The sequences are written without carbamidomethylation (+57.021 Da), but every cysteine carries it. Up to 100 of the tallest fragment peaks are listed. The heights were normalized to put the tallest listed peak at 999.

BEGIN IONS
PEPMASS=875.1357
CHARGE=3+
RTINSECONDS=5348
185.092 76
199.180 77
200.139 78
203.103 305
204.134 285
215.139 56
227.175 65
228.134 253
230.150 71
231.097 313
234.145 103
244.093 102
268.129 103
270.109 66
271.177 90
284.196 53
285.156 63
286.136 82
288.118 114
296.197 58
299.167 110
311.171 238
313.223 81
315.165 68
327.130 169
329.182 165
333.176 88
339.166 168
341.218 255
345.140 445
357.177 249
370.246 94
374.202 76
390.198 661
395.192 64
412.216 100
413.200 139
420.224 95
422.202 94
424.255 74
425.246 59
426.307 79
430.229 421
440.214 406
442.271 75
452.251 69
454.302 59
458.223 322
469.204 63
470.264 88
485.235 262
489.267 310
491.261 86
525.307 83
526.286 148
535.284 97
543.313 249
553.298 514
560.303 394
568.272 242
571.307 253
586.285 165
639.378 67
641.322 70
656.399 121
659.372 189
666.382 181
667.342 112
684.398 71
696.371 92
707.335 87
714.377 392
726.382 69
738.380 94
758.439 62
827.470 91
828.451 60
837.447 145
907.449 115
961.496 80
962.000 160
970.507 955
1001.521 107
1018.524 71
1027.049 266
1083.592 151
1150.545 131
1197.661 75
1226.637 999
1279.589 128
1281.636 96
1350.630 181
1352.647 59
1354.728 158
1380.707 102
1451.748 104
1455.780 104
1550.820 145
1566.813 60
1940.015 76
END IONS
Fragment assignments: 185.092: internal PS | 199.180: internal IL-CO | 203.103: a(2) | 204.134: y(2) | 227.175: internal IL | 230.150: internal TK | 231.097: b(2) | 244.093: internal EGG | 270.109: b(3)-H2O | 284.196: internal GIL | 288.118: b(3) | 315.165: y(3)-H2O | 327.130: b(4)-H2O | 333.176: y(3) | 341.218: internal GGIL | 345.140: b(4) | 357.177: internal EGGI | 390.198: y(4) | 430.229: a(5) | 440.214: b(5)-H2O | 458.223: b(5) | 469.204: internal PQGGE | 485.235: internal PSTAQ | 489.267: y(5) | 543.313: a(6) | 553.298: b(6)-H2O | 560.303: y(6) | 568.272: internal PQGGEV | 571.307: b(6) | 586.285: internal PSTAQT | 656.399: a(7) | 659.372: y(7) | 666.382: b(7)-H2O | 684.398: b(7) | 758.439: y(8) | 961.496: y(20)-H2O 2+ | 962.000: y(20)-NH3 2+ | 970.507: y(20) 2+ | 1001.521: y(11) | 1027.049: y(21) 2+ | 1083.592: y(22) 2+ | 1226.637: y(13) | 1354.728: y(14) | 1455.780: y(15) | 1566.813: y(16)-NH3 | 1940.015: y(20)
Likeliest peptide: TEGGILLPSTAQTKPQGGEVVAVGEGK (almost certain)
Matched intensity: 65% | Cleavages seen: 17 of 26 | Observed mass: 2622.385 Da | Residues the ladder does not order: T1-E2, P8-Q12, P15-Q16, G17-E19, G26-K27
Likely also present: VGAGLAENQSLSEAWSK, charge 2, m/z 873.94; its peaks: 228.134: b(3) | 234.145: y(2) | 285.156: b(4) | 420.224: y(3) | 491.261: y(4) | 707.335: y(6) | 907.449: y(8)

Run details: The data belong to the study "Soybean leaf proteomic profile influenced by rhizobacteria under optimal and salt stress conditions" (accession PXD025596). This one is from Glycine max. Recorded for this sample: material: leaf; setting: growth chamber, vermiculite; time: 28 days after planting. Digestion enzyme: trypsin. The experiment used Q Exactive HF as its mass spectrometer.